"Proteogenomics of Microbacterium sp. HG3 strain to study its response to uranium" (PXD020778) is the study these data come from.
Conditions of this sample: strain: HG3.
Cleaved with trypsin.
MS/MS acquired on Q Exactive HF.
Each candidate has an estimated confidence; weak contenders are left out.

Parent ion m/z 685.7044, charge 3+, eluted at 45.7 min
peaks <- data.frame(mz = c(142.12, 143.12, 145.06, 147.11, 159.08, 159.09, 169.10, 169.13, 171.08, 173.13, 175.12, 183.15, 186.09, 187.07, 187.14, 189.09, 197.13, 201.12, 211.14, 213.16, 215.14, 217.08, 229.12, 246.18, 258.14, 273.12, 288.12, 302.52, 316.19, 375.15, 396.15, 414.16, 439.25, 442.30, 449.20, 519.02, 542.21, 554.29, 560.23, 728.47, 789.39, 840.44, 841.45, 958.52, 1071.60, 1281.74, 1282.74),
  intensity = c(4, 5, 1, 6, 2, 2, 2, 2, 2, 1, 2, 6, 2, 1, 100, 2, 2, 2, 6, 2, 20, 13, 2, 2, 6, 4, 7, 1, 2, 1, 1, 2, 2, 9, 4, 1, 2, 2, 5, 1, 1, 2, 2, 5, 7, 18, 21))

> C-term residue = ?
Lysine, K.

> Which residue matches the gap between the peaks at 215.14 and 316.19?
With a residue mass of 101.05, threonine (T) matches the gap of 101.05.

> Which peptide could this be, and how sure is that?
TITDASGQPILDDTGKPVVK (99%)

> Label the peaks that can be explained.
145.06: internal SG
147.11: y1
159.08: internal AS
173.13: y3++
183.15: internal PI-CO
186.09: internal GQ
187.07: internal DA
187.14: a2
189.09: internal TD-CO
197.13: b2-H2O
201.12: internal LD-CO
211.14: internal PI
215.14: b2
217.08: internal TD
229.12: internal LD
246.18: y2
273.12: internal SGQ
288.12: internal TDA
316.19: b3
375.15: internal TDAS
439.25: internal PILD
442.30: y4
554.29: internal PILDD
728.47: y7
958.52: y9
1071.60: y10
1281.74: y12
1282.74: y12 M+1

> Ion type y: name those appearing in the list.
y1, y2, y3, y4, y7, y9, y10 and y12.

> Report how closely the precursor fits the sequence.
Expected m/z 685.7038; deviation +0.9 ppm.

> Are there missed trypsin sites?
No missed cleavages.